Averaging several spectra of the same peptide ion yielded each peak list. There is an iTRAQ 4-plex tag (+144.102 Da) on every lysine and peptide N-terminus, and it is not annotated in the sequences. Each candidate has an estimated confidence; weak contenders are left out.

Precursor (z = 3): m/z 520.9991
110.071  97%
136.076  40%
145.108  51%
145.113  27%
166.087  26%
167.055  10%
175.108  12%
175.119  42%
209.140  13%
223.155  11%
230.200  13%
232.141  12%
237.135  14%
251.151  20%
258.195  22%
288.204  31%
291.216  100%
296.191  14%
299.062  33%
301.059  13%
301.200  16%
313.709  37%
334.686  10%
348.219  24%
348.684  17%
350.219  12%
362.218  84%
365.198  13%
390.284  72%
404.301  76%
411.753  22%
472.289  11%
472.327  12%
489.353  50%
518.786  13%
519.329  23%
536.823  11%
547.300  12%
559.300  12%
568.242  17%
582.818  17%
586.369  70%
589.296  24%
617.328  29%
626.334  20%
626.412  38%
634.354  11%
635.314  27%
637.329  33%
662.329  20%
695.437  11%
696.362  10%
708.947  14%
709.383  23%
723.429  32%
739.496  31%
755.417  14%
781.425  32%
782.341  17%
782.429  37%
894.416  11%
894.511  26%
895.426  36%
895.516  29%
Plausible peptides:
1. TILNHVLHVVK	0.99
Modifications: only the fixed ones | Share of listed intensity explained: 42% | Cleavages seen: 8 of 10 | Stretches of unproven order: T1-L3
Assignments:
110.071  97% [Imm-H]
136.076  40% [?]
145.108  51% [intact tag]
145.113  27% [?]
166.087  26% [?]
167.055  10% [?]
175.108  12% [?]
175.119  42% [?]
209.140  13% [?]
223.155  11% [?]
230.200  13% [?]
232.141  12% [?]
237.135  14% [?]
251.151  20% [?]
258.195  22% [?]
288.204  31% [?]
291.216  100% [y1]
296.191  14% [?]
299.062  33% [?]
301.059  13% [?]
301.200  16% [?]
313.709  37% [y4(2+)]
334.686  10% [?]
348.219  24% [?]
348.684  17% [?]
350.219  12% [internal HVL]
362.218  84% [b5(2+)]
365.198  13% [internal LNH]
390.284  72% [y2]
404.301  76% [?]
411.753  22% [b6(2+)]
472.289  11% [?]
472.327  12% [b3]
489.353  50% [y3]
518.786  13% [?]
519.329  23% [?]
536.823  11% [b8(2+)]
547.300  12% [?]
559.300  12% [?]
568.242  17% [?]
582.818  17% [?]
586.369  70% [b4]
589.296  24% [?]
617.328  29% [?]
626.334  20% [?]
626.412  38% [y4]
634.354  11% [?]
635.314  27% [?]
637.329  33% [?]
662.329  20% [?]
695.437  11% [a5]
696.362  10% [?]
708.947  14% [?]
709.383  23% [?]
723.429  32% [b5]
739.496  31% [y5]
755.417  14% [?]
781.425  32% [?]
782.341  17% [?]
782.429  37% [?]
894.416  11% [?]
894.511  26% [?]
895.426  36% [?]
895.516  29% [?]

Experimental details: Sample: Plasmodium falciparum. Fragmentation = HCD.